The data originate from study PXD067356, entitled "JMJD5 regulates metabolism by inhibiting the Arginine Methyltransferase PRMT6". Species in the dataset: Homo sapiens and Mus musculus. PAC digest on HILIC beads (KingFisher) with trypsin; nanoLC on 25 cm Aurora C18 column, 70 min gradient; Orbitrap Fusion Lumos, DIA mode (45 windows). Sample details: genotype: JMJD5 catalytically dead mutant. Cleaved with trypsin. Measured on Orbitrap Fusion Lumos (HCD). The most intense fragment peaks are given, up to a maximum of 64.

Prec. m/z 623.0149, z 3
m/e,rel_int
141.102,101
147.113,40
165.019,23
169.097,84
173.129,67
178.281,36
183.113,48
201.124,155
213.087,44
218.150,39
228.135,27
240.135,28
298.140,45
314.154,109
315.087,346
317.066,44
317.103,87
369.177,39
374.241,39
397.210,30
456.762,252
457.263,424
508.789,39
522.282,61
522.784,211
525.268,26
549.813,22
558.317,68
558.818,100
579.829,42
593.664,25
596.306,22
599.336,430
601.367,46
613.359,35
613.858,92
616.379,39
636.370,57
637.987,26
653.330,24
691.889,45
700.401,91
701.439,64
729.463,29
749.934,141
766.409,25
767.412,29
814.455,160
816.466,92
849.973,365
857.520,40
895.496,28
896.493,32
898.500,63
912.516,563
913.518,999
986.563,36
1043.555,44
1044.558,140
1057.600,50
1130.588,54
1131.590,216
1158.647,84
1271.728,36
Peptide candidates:
1. APAEVQITAEQLLREAK, probability 99%
Modifications: none; Molecular formula: C81H139N23O27; Explained intensity: 34%; Order not shown by the fragments: L13-E15
Identified fragments:
599.34 → y16^3
849.97 → y15^2
814.46 → y14^2
201.12 → y2-NH3
749.93 → y13^2
141.10 → a2
700.40 → y12^2
169.10 → b2
1158.65 → y10
898.50 → y16^2
636.37 → y11^2
1057.60 → y9
691.89 → y12-NH3^2
298.14 → int. PAE
579.83 → y10^2
857.52 → y7
147.11 → y1
369.18 → b4
218.15 → y2
616.38 → y5
1271.73 → y11
986.56 → y8
397.21 → int. PAEV
729.46 → y6
240.14 → b3
525.27 → int. PAEVQ
596.31 → b6
Probably co-isolated: ISMPDVNLNLK/2 at m/z 622.34, with y3 374.24, y5 601.37, y8 912.52, y9 1043.56, y10 1130.59